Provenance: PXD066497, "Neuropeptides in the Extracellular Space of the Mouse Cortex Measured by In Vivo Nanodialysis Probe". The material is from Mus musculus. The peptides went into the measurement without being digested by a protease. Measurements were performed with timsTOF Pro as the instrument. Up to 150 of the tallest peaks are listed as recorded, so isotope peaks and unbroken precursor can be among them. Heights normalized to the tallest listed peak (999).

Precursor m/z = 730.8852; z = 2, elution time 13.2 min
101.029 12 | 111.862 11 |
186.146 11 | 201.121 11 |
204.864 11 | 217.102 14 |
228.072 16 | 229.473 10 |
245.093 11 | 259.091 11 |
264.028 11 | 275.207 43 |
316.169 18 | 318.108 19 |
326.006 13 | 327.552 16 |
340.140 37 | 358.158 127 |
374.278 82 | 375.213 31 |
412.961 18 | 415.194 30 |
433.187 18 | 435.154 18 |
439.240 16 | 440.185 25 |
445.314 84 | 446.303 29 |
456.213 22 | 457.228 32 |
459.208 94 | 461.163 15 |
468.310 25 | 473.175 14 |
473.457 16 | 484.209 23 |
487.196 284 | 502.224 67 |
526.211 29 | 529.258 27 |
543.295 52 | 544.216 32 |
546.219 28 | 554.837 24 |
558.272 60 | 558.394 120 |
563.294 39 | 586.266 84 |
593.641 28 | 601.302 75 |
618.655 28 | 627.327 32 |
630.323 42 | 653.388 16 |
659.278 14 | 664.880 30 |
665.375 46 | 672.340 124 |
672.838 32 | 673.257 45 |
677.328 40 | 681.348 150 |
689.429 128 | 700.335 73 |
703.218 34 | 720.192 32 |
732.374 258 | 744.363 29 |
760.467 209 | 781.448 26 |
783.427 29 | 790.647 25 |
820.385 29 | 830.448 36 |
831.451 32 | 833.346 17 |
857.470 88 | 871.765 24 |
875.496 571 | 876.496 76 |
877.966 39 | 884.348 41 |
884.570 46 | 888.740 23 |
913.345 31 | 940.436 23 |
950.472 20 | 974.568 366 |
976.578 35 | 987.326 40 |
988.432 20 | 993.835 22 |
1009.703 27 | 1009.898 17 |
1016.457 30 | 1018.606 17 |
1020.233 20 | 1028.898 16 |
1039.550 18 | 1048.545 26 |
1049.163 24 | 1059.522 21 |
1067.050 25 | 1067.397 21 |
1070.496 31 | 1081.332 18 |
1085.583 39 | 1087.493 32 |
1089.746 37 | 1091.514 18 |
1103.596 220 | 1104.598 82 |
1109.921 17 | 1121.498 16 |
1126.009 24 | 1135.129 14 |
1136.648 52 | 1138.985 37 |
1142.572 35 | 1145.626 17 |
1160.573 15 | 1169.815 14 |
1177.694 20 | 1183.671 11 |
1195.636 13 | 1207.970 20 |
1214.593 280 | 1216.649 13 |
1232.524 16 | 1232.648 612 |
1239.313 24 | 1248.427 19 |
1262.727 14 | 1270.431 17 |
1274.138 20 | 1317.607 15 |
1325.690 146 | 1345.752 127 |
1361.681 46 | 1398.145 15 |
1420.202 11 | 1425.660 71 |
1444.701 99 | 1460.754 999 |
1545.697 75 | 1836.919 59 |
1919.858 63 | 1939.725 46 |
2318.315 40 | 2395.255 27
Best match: VEEEVDAMLAVKK
Probability correct: 99%
PTMs: none | Formula: C63H109N15O22S | Protein match: Synaptotagmin-1 (Syt1, P46096) | Location: 409-421 | Protein's organism: Mus musculus | Observed mass: 1459.756 Da | Order not shown by the fragments: none
Fragment ions:
1460.75,precursor
1232.65,y11
875.50,y8
974.57,y9
487.20,b4
1103.60,y10
760.47,y7
681.35,y12^2
689.43,y6
358.16,b3
672.34,y12-H2O^2
558.39,y5
459.21,a4
857.47,y8-H2O
586.27,b5
445.31,y4
374.28,y3
1104.60,y10 isotope
876.50,y8 isotope
558.27,a5
543.30,y10-H2O^2
1361.68,y12
275.21,y2
1085.58,y10-H2O
672.84,y12-H2O^2 isotope
1087.49,b10
1016.46,b9
318.11,internal DAM
316.17,internal AML
201.12,a2
259.09,internal EE